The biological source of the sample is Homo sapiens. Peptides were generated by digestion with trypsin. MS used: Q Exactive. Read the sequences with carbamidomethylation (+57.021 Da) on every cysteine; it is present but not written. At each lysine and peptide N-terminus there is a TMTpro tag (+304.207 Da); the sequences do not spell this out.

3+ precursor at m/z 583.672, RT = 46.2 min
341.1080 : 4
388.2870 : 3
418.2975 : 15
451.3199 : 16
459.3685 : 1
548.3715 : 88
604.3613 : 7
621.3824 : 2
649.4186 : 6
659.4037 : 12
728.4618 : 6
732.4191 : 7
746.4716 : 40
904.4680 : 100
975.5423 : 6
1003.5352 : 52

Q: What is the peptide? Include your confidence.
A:
#1 LEGQGDVPTPK (99%)

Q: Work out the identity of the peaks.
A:
  418.30 b(1)
  451.32 y(1)
  548.37 y(2)
  604.36 b(3)
  649.42 y(3)
  728.46 y(4)-H2O
  732.42 b(4)
  746.47 y(4)
  904.47 b(6)
  975.54 a(7)
  1003.54 b(7)

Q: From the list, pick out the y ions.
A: y1, y2, y3 and y4.